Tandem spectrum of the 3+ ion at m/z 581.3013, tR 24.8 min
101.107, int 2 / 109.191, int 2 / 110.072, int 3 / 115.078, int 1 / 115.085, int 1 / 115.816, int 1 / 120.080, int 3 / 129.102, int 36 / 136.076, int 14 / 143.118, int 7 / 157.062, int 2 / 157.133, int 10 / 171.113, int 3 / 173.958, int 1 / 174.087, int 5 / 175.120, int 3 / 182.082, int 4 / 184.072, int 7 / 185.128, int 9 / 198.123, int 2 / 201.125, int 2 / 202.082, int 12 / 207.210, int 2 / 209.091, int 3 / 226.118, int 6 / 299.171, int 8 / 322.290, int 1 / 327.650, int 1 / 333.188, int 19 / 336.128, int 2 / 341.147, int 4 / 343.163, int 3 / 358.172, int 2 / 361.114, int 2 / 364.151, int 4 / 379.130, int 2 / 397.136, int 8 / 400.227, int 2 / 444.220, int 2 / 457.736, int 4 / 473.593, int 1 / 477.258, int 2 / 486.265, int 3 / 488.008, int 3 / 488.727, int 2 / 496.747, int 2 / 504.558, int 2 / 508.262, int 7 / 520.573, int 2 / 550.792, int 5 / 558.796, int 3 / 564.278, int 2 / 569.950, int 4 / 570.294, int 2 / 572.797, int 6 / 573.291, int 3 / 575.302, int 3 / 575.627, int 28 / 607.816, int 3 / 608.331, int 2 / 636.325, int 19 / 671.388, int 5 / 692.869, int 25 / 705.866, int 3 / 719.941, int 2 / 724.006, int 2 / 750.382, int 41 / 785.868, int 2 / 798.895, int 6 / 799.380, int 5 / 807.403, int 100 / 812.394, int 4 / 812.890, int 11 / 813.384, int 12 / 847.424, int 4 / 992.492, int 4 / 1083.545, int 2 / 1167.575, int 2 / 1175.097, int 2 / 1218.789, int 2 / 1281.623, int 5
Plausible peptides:
#1 KNDLGNPRGTLQDGTR, confident
Chemical formula: C70H120N26O26 | Intensity explained: 52%
Assigned peaks:
807.403 y15++
750.382 y14++
575.627 p-NH3+++
692.869 y13++
333.188 y3
636.325 y12++
143.118 int LG-CO
798.895 y15-NH3++
226.118 b2-NH3
550.792 y10++
847.424 y8
341.147 b3-NH3
575.302 p-H2O+++
175.120 y1
343.163 int NDL
171.113 int LG
607.816 y11++
1083.545 y10-NH3
101.107 a1
358.172 b3

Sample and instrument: The sample was taken from Homo sapiens. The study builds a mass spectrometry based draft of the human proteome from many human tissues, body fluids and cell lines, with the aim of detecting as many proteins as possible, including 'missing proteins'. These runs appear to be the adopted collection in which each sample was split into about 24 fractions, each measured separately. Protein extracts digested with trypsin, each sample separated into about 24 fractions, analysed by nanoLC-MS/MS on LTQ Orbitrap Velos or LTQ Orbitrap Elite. Fragmentation type: HCD.